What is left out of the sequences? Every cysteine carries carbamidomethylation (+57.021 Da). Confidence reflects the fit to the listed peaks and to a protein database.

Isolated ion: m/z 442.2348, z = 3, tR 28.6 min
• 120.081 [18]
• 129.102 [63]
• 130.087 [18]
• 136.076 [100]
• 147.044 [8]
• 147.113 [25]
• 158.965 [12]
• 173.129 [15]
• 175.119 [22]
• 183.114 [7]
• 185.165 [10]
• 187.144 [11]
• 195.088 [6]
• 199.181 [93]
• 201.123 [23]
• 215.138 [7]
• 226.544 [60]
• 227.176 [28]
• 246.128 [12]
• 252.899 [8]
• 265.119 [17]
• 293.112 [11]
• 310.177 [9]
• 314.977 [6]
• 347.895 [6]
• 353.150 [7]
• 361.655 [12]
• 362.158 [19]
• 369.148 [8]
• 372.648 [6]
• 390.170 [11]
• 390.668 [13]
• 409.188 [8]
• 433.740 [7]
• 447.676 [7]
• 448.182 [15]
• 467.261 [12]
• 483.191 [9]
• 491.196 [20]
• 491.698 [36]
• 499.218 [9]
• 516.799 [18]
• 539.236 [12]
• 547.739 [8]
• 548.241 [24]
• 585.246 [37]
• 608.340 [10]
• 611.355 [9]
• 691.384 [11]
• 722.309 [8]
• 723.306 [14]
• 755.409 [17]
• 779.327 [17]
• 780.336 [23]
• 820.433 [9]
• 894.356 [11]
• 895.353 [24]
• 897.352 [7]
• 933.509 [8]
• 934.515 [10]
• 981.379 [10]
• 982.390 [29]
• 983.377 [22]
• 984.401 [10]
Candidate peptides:
- YEVLERPQYK [secure, 99%]
Theoretical neutral mass: 1323.6823 Da
Precursor mass error: +0.2 ppm
Share of listed intensity explained: 27%
Bond coverage: 6 of 9
Peak annotations:
y1	147.113
y2	310.177
y5	691.384
y6	820.433
y7	933.509
y7^2+	467.261
y8^2+	516.799
b2	293.112
y1-H2O	129.102
y1-NH3	130.087
a2	265.119
Imm-Y	136.076
y7 13C	934.515
Further peaks fit a co-eluting peptide: LLLSDGHSCYR (3+), giving y1 175.119, b2 227.176, y4 585.246, y5 722.309, y6 779.327, y7 894.356, y8 981.379

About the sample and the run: Sample organism: Fomitopsis pinicola. Peptides were produced with trypsin as the protease. Acquisition instrument: Orbitrap Exploris 480.